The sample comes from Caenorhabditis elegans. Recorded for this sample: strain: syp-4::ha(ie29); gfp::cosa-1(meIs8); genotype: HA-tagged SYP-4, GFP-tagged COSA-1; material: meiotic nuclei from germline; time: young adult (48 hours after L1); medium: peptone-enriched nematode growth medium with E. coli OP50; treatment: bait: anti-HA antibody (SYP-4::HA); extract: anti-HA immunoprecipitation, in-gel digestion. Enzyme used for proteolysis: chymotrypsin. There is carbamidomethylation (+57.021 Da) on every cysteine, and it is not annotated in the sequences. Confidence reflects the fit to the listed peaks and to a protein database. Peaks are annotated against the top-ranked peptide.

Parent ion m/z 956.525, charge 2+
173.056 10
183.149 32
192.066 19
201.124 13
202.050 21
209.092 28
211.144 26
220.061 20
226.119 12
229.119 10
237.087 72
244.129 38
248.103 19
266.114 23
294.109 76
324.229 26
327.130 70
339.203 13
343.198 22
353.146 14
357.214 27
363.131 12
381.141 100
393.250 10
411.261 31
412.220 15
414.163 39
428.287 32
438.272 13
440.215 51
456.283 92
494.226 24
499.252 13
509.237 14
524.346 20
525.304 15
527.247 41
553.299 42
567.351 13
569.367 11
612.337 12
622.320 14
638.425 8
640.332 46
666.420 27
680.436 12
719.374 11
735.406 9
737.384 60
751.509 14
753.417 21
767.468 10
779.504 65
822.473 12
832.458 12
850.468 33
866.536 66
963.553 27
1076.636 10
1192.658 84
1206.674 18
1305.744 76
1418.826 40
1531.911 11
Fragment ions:
237.087: y1
294.109: y2
381.141: y3
494.226: y4
244.129: b2
357.214: b3
456.283: b4
666.420: b6
779.504: b7
866.536: b8
1192.658: b11
1305.744: b12
1418.826: b13
1531.911: b14
363.131: y3-18
226.119: b2-18
339.203: b3-18
438.272: b4-18
428.287: a4
638.425: a6
751.509: a7
183.149: int PI-28
201.124: int LS
211.144: int PI
229.119: int DI
324.229: int PIL
327.130: int PND
411.261: int PILS
412.220: int LSPN
414.163: int SPND
440.215: int PNDL
553.299: int PNDLI
Peptide matches:
* KDIVPILSPNDLIISGW(diox) (90%)
Modified residues: dioxidation on W17
Elemental formula: C88H142N20O27
Bond coverage: 12 of 16
Source protein: Inositol-3-phosphate synthase (inos-1, G5ED01)
Order taken from the database: K1-D2, P5-I6, P9-D11